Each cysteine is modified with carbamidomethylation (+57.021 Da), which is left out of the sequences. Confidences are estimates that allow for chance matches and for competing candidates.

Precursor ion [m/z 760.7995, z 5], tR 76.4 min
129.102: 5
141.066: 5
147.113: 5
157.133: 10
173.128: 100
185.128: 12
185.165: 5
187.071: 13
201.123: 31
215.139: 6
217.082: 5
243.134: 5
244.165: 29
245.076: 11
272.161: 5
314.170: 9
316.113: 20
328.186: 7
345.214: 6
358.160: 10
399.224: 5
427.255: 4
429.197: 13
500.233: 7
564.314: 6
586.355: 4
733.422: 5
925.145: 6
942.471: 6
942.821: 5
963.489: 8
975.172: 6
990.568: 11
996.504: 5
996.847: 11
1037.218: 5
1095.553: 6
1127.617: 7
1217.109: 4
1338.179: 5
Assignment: SLADELALVDVLEDKLKGEMM[Oxidation]DLQHGSLFLQTPK, 45%; else SLADELALVDVLEDKLKGEM[Oxidation]MDLQHGSLFLQTPK, 45%
The doubt is over which residue is modified.
From protein: L-lactate dehydrogenase B chain (LDHB, P07195)
Protein positions: 44-77
Measured neutral mass: 3798.961 Da
What each peak is for the first candidate: 147.11 -> y1 | 244.17 -> y2 | 345.21 -> y3 | 586.36 -> y5 | 733.42 -> y6 | 990.57 -> y9 | 1127.62 -> y10 | 564.31 -> y10²⁺ | 925.15 -> y24³⁺ | 963.49 -> y25³⁺ | 996.50 -> y26³⁺ | 201.12 -> b2 | 272.16 -> b3 | 129.10 -> y1-H2O | 328.19 -> y3-NH3 | 173.13 -> a2 | 157.13 -> int(LA-CO) | 185.13 -> int(LA) | 187.07 -> int(AD) | 215.14 -> int(EL-CO) | 217.08 -> int(DE-CO) | 243.13 -> int(EL) | 245.08 -> int(DE) | 314.17 -> int(ELA) | 316.11 -> int(ADE) | 358.16 -> int(DEL) | 399.22 -> int(ALVD) | 427.26 -> int(ELAL) | 429.20 -> int(LADE) | 996.85 -> y26³⁺ M+1

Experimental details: Species: Homo sapiens. Conditions of this sample: clinical group: histologically normal; time: fetal; material: testis; extract: basic reversed-phase peptide fractionation; method: basic reversed-phase fractionation, LTQ Orbitrap Elite; fraction: 23. The proteins were cleaved with trypsin. Fragmentation technique: HCD.